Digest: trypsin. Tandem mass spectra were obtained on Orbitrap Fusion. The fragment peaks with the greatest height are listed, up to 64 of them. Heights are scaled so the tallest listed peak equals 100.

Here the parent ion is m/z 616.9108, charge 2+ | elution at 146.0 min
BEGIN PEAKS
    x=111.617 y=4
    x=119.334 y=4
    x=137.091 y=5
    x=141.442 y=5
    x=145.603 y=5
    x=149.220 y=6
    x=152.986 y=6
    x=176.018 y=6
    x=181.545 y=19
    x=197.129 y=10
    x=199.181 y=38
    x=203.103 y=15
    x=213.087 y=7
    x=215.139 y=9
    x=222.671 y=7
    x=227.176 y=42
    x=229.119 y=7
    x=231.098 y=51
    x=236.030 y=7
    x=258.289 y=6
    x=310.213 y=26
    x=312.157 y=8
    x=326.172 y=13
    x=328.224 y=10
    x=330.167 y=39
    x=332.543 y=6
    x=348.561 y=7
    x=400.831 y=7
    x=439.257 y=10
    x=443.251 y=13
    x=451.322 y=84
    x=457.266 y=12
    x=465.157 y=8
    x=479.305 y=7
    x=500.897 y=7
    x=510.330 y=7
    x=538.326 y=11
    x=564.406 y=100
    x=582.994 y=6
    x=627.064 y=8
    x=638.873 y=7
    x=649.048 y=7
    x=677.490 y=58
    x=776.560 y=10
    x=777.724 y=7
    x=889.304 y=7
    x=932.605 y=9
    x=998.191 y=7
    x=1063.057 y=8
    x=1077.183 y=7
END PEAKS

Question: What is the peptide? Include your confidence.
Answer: LLTEVILK[TMTpro] (near certain)

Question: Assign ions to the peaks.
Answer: 197.129 LT-H2O internal, 199.181 a2+, 203.103 TE-CO internal, 213.087 TE-H2O internal, 215.139 LT internal, 227.176 b2+, 229.119 EV internal, 231.098 TE internal, 310.213 b3-H2O+, 312.157 TEV-H2O internal, 328.224 b3+, 330.167 TEV internal, 439.257 b4-H2O+, 443.251 LTEV internal, 451.322 y1+, 457.266 b4+, 538.326 b5-H2O+, 564.406 y2+, 677.490 y3+, 776.560 y4+

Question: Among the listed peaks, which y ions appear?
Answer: y1, y2, y3 and y4.

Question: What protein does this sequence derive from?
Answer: Phenylalanine--tRNA ligase alpha subunit (Farsa, Q8C0C7), residues 164 to 171; number of other genes with the same peptide: 1.

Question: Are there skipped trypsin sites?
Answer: No missed cleavages.

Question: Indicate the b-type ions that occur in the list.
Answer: b2, b3 and b4.